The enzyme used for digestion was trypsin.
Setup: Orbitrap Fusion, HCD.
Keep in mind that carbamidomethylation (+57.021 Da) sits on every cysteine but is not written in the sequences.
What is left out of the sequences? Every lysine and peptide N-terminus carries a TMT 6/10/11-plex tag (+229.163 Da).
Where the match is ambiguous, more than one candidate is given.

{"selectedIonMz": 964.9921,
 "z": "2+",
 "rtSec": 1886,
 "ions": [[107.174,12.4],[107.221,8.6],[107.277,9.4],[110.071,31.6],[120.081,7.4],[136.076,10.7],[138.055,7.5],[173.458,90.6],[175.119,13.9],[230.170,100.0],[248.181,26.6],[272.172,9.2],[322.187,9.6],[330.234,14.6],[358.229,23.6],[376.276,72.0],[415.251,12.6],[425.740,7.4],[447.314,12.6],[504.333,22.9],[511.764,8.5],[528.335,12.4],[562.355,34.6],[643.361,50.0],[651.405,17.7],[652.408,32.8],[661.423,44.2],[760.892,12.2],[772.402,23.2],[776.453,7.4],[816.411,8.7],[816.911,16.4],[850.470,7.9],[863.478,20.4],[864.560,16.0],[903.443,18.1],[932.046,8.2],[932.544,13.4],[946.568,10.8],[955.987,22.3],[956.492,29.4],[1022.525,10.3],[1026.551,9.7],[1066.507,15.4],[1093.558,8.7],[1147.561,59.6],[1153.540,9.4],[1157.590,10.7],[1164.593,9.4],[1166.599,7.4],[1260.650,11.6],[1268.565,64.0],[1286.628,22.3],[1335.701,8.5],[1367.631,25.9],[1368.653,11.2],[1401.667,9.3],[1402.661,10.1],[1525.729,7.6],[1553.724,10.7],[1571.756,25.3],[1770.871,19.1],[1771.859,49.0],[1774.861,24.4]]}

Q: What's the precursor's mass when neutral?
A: M = (m/z − 1.00728) × 2 = 1927.970 Da.

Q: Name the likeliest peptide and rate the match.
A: QGLDEMYSDVWK (confident)

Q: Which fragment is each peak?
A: immonium Y 136.076, intact tag 230.170, a1 330.234, b1 358.229, y1 376.276, b2 415.251, b3 528.335, y2 562.355, b4 643.361, y3 661.423, b5 772.402, y4 776.453, y5 863.478, b6 903.443, parent-H2O++ 955.987, parent-H2O++ M+1 956.492, y6 1026.551, b7 1066.507, b8 1153.540, y7 1157.590, b9 1268.565, y8 1286.628, b10 1367.631, y9 1401.667, y9 M+1 1402.661, a11 1525.729, b11 1553.724, y11 1571.756